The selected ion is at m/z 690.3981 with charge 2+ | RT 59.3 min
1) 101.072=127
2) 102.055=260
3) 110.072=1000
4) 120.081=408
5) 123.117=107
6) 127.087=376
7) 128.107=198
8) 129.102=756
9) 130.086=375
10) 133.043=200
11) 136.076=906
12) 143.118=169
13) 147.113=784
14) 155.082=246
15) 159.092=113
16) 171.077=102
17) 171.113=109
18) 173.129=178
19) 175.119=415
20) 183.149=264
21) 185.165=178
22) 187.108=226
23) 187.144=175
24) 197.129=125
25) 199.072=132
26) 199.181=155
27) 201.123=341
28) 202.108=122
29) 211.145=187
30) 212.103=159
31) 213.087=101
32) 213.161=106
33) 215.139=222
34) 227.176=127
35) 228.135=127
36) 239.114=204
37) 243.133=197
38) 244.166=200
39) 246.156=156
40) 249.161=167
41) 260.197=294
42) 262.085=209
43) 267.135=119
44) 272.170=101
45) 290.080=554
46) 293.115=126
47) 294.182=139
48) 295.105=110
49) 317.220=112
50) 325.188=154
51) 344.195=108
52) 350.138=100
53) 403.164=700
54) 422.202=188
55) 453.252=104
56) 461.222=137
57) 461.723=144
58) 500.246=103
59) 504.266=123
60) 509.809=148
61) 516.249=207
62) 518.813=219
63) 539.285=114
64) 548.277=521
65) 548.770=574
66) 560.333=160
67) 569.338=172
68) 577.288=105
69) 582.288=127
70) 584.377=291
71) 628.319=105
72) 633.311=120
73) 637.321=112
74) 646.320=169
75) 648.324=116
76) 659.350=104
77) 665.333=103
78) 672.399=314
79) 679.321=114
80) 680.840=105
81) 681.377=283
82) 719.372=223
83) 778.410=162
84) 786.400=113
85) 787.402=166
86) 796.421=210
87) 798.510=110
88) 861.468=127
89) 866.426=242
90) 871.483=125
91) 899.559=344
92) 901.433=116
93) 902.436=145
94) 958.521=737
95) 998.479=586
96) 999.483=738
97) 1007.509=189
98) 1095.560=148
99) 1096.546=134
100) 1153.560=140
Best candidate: LETHTTLPNILK
Match confidence: 99%
Lower-ranked matches: none
Mods: none
Chemical formula: C62H106N16O19
Precursor mass error: -0.3 ppm
Bond coverage: 8 of 11
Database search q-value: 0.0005
Species: Mus musculus
Precursor neutral mass: 1378.782 Da
Assigned peaks: 147.11 is y1 | 260.20 is y2 | 584.38 is y5 | 798.51 is y7 | 899.56 is y8 | 518.81 is y9^2+ | 569.34 is y10^2+ | 243.13 is b2 | 582.29 is b5 | 796.42 is b7 | 1007.51 is b9 | 504.27 is b9^2+ | 129.10 is y1-H2O | 130.09 is y1-NH3 | 509.81 is y9-H2O^2+ | 560.33 is y10-H2O^2+ | 665.33 is b6-H2O | 778.41 is b7-H2O | 215.14 is a2 | 325.19 is int. LPN | 102.06 is imm(E) | 110.07 is imm(H)

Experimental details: Organism of origin: Mus musculus. Digestion of the proteins employed trypsin. Fragmentation was done with HCD.